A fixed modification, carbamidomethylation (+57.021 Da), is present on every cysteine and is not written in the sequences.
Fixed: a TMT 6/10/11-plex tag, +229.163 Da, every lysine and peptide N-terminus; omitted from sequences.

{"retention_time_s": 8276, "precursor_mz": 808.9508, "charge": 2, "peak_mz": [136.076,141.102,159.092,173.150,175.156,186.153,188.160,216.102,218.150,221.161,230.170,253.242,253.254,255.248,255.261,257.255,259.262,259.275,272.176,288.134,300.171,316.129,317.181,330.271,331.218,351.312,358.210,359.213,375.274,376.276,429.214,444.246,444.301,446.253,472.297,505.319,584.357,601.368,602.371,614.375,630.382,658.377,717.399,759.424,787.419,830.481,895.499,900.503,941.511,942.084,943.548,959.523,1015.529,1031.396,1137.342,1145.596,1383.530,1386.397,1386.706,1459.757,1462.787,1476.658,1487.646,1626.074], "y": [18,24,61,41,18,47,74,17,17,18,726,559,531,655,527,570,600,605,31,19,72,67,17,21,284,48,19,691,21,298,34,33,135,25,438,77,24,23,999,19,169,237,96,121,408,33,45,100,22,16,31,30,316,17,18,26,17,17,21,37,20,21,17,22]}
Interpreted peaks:
y3	602.371
whole tag	230.170
b1	359.213
b2	472.297
b4	787.419
b6	1015.529
y1	376.276
a1	331.218
b3	658.377
a3	630.382
a2	444.301
a4	759.424
b5	900.503
y4	717.399
y2	505.319
int. LW	300.171
int. WE	316.129
imm W	159.092
int. LWE	429.214
y5	830.481
int. LW-CO	272.176
y6	959.523
y7	1145.596
y3-H2O	584.357
y6-H2O	941.511
int. WE-CO	288.134
First choice: ELWEIDPEK, 0.99
Calculated monoisotopic mass: 1615.8863 Da; Matched intensity: 53%; Cleavages seen: 8 of 8; Measured neutral mass: 1615.887 Da; Order not fixed by the main ion series: none

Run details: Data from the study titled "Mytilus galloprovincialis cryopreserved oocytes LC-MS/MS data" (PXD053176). Organism: Mytilus galloprovincialis. Sample details: material: oocytes; multiplexed conditions: seawater control, DMSO 1.5 M, ethylene glycol 1.5 M, each cryoprotectant with flash freezing or monitored slow freezing; fraction: 3. Digestion protease: trypsin. Spectra were acquired on LTQ Orbitrap Elite.